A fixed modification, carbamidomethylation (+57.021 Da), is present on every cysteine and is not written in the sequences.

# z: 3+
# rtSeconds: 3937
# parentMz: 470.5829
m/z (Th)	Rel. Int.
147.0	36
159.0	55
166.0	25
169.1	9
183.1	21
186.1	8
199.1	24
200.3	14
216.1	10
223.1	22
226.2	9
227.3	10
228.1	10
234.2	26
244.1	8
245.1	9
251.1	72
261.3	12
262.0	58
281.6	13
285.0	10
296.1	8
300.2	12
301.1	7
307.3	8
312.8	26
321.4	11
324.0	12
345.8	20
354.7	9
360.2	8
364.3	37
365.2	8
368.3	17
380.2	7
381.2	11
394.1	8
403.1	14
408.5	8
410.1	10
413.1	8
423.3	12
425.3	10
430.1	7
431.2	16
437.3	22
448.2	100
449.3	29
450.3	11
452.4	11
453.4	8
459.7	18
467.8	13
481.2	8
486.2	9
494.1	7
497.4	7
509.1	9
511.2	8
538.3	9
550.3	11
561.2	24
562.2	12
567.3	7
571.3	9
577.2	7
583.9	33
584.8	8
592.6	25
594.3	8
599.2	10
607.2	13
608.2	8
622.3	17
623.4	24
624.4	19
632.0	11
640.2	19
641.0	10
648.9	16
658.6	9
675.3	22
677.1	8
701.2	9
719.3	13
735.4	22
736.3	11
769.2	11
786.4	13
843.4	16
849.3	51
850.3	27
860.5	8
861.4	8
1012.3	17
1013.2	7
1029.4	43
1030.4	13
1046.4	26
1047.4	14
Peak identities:
m/z 147.0: y1
m/z 159.0: immonium W
m/z 199.1: a2
m/z 244.1: y2-H2O
m/z 262.0: y2
m/z 364.3: b3
m/z 365.2: b3 13C
m/z 368.3: b6(2+)
m/z 425.3: b7(2+)
m/z 430.1: y3-H2O
m/z 448.2: y3
m/z 449.3: y3 13C
m/z 550.3: b4
m/z 561.2: y4
m/z 607.2: b5
m/z 648.9: y10(2+)
m/z 675.3: y5
m/z 735.4: b6
m/z 736.3: b6 13C
m/z 849.3: b7
m/z 850.3: b7 13C
m/z 860.5: y7
m/z 1046.4: y8
m/z 1047.4: y8 13C
Possible identities:
#1 ILHWGQNIWDK (almost certain, 99%)
Mods: none; Mass error: +1.2 ppm; Matched intensity: 38%; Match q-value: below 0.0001; Measured neutral mass: 1408.727 Da; Order not shown by the fragments: L2-H3

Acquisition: Sample from Filifactor alocis. The sample: material: cells; medium: fastidious anaerobe agar; time: 3 days; extract: tryptic digest (PreOmics iST). Proteins were cut into peptides with trypsin. MS instrument: Orbitrap Fusion | fragmentation: HCD. Expect fragment mass errors of up to 0.5 m/z.